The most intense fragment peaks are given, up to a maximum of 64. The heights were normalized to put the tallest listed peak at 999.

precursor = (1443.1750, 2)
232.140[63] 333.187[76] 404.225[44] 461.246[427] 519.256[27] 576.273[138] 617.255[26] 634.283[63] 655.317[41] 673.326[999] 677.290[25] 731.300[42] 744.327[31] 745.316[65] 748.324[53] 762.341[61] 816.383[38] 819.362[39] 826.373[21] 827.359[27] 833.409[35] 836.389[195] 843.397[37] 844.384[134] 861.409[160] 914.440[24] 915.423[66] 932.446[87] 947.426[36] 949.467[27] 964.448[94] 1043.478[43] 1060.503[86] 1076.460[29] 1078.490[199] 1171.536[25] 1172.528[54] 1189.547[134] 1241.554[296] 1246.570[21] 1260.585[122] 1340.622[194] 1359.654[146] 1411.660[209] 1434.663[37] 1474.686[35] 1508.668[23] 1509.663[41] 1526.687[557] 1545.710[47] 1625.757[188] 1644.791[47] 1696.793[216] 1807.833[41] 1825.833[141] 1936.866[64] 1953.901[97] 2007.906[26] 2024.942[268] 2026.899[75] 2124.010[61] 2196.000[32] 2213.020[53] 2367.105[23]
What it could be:
1) LAGNYDQVAQEAVDAVYNQYPN(deam)GATGR [almost certain]
Chemical formula: C124H185N35O45 | Theoretical neutral mass: 2884.3264 Da | Precursor mass error: +3.1 ppm | Intensity explained: 94% | Bonds covered: 21 of 26 | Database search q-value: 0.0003 | Residues whose order the peaks leave open: L1-Y5, G26-R27
Marked peaks: 232.140 [y2] | 333.187 [y3] | 404.225 [y4] | 461.246 [y5] | 576.273 [y6] | 673.326 [y7] | 836.389 [y8] | 964.448 [y9] | 1078.490 [y10] | 1241.554 [y11] | 1340.622 [y12] | 1411.660 [y13] | 1526.687 [y14] | 1625.757 [y15] | 1696.793 [y16] | 1825.833 [y17] | 1953.901 [y18] | 2024.942 [y19] | 2124.010 [y20] | 519.256 [b5] | 634.283 [b6] | 762.341 [b7] | 861.409 [b8] | 932.446 [b9] | 1060.503 [b10] | 1189.547 [b11] | 1260.585 [b12] | 1359.654 [b13] | 1474.686 [b14] | 1545.710 [b15] | 1644.791 [b16] | 1807.833 [b17] | 2213.020 [b20] | 655.317 [y7-H2O] | 819.362 [y8-NH3] | 947.426 [y9-NH3] | 1508.668 [y14-H2O] | 1509.663 [y14-NH3] | 1936.866 [y18-NH3] | 2007.906 [y19-NH3] | 617.255 [b6-NH3] | 744.327 [b7-H2O] | 745.316 [b7-NH3] | 843.397 [b8-H2O] | 844.384 [b8-NH3] | 914.440 [b9-H2O] | 915.423 [b9-NH3] | 1043.478 [b10-NH3] | 1171.536 [b11-H2O] | 1172.528 [b11-NH3] | 2196.000 [b20-NH3] | 833.409 [a8] | 1434.663 [precursor-NH3²⁺]

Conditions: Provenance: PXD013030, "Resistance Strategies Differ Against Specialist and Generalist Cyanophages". Digestion enzyme: trypsin. Acquisition: HCD on Q Exactive.